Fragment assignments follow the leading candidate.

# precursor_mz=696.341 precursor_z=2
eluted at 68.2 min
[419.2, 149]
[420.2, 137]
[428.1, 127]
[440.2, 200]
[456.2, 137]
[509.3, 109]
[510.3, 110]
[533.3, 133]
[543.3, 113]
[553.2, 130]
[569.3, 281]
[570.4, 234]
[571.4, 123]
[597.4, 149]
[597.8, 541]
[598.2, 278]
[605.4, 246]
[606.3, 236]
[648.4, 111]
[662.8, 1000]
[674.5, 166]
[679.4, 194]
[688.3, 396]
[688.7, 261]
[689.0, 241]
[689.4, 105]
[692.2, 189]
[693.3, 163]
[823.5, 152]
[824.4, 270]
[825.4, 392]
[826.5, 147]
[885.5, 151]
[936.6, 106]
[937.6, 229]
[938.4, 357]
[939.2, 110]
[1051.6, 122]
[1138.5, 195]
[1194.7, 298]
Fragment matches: y5 at 419.2, y7 +GE at 605.4, y8 +S at 692.2, y9 +M at 823.5, y10 +I at 936.6, b5 at 456.2, b6 +I at 569.3, a5 at 428.1, precursor-NH3 2+ at 688.3
Sequence: SPASLIMSGESGAGK (confidence 90%)
PTMs: none
Elemental formula: C57H98N16O22S
Matched intensity: 20%
Cleavages seen: 5 of 14
Protein: Calmodulin (AB1Y20_022751, A0AB34JJV4)
Residues: 202-216
Species: Prymnesium parvum
Observed mass: 1390.667 Da
Order not fixed by the main ion series: S1-L5, G9-E10, S11-K15

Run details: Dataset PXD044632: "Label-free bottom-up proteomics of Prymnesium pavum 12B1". Organism of origin: Prymnesium parvum. Conditions of this sample: strain: 12B1; material: lyophilized cell pellet; extract: tryptic peptides (urea/SDS lysate). Proteolysis was carried out with trypsin. The measurements used Orbitrap Fusion as the mass spectrometer and CID for fragmentation. Low-resolution MS/MS; allow 0.5 m/z on fragment masses.